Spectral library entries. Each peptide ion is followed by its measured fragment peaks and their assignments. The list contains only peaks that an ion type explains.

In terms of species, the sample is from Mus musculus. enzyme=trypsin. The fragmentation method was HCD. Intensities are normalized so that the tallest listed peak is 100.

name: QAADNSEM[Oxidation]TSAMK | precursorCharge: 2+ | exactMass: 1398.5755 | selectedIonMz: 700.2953
mass/charge,Abund,annotation
147.113,55.5,y1
172.108,36.4,a2
182.092,14.5,b2-H2O
200.102,46.2,b2
254.112,16.3,b3-NH3
278.153,37.4,y2
349.191,15.1,y3
368.155,13.3,b4-H2O
369.143,16.3,b4-NH3
436.223,19.1,y4
537.270,50.9,y5
620.308,14.2,y6-CH4SO
684.304,34.7,y6
691.289,100.0,precursor-H2O(2+)
749.350,13.9,y7-CH4SO
813.347,45.7,y7
836.379,14.2,y8-CH4SO
900.375,56.4,y8
1014.424,35.7,y9
1065.448,17.6,y10-CH4SO
1129.450,14.7,y10
1136.492,35.2,y11-CH4SO
1200.487,51.2,y11
1271.524,11.6,y12
ID confidence: high

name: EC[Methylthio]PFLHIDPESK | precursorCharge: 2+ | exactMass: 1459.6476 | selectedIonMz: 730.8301
mass/charge,Abund,annotation
110.071,15.2,immonium H
120.081,11.8,immonium F
129.102,24.1,y1-H2O
130.086,10.1,y1-NH3
147.112,19.0,y1
234.144,55.5,y2
251.051,18.6,a2
279.046,13.3,b2
358.088,9.2,b3-H2O
358.211,7.8,int. PFL
366.176,16.9,int. HID
376.099,7.0,b3
442.229,7.8,y4-H2O
460.240,100.0,y4
495.268,6.9,int. PFLH
523.167,9.7,b4
575.267,16.5,y5
591.810,49.8,y10(2+)
666.309,9.7,y11(2+)
688.348,16.0,y6
721.828,16.8,precursor-H2O(2+)
723.381,30.7,int. PFLHID
755.296,9.1,b6-H2O
773.307,9.0,b6
825.409,48.0,y7
938.488,16.1,y8
983.407,24.1,b8-H2O
1001.422,23.8,b8
1085.558,10.4,y9
1182.615,18.7,y10
1227.508,7.7,b10
ID confidence: high

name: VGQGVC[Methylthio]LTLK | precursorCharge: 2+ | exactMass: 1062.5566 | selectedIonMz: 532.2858
mass/charge,Abund,annotation
147.113,25.6,y1
157.097,24.5,b2
260.196,6.5,y2
285.156,16.4,b3
361.244,21.0,y3
445.235,57.1,y8-H2O(2+)
474.329,6.2,y4
606.294,11.4,y5-NH3
623.326,48.2,y5
722.394,15.7,y6
779.415,100.0,y7
890.446,13.0,y8-NH3
947.469,19.6,y9-NH3
964.495,80.9,y9
ID confidence: high

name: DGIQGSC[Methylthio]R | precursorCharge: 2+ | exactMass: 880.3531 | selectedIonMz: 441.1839
mass/charge,Abund,annotation
84.045,7.7,immonium Q-NH3
86.097,100.0,immonium L/I
88.040,3.6,a1
101.071,6.6,immonium Q
173.056,3.1,b2
175.119,9.9,y1
258.145,4.0,a3
286.139,5.3,b3
289.613,3.6,y5-H2O(2+)
468.170,20.1,y4
579.203,5.7,y5-NH3
596.228,17.6,y5
ID confidence: fairly high

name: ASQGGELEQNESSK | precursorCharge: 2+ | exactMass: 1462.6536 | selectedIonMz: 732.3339
mass/charge,Abund,annotation
141.066,2.7,b2-H2O
147.113,5.7,y1
159.076,10.3,b2
186.087,8.6,int. QG
187.071,2.8,int. GE
216.098,11.0,int. SQ
226.081,5.6,int. NE-H2O
234.145,6.8,y2
244.093,7.5,int. NE
269.124,11.2,b3-H2O
273.118,2.9,int. SQG
321.176,20.2,y3
327.130,3.2,b4-NH3
344.156,6.8,b4
354.141,2.9,int. EQN-H2O
372.151,7.1,int. EQN
450.220,6.6,y4
512.210,5.2,b6-H2O
564.261,20.9,y5
644.294,34.7,y12-H2O(2+)
653.300,5.4,y12(2+)
674.310,3.3,y6-H2O
675.294,12.9,y6-NH3
688.305,3.2,y13-NH3(2+)
692.320,33.3,y6
723.327,3.1,precursor-H2O(2+)
803.357,9.5,y7-H2O
821.362,49.8,y7
916.436,2.8,y8-H2O
917.426,3.2,y8-NH3
934.447,44.2,y8
1045.485,2.7,y9-H2O
1063.485,11.8,y9
1120.512,36.6,y10
1159.518,2.9,y11-H2O
1177.532,100.0,y11
1288.564,12.7,y12-NH3
ID confidence: high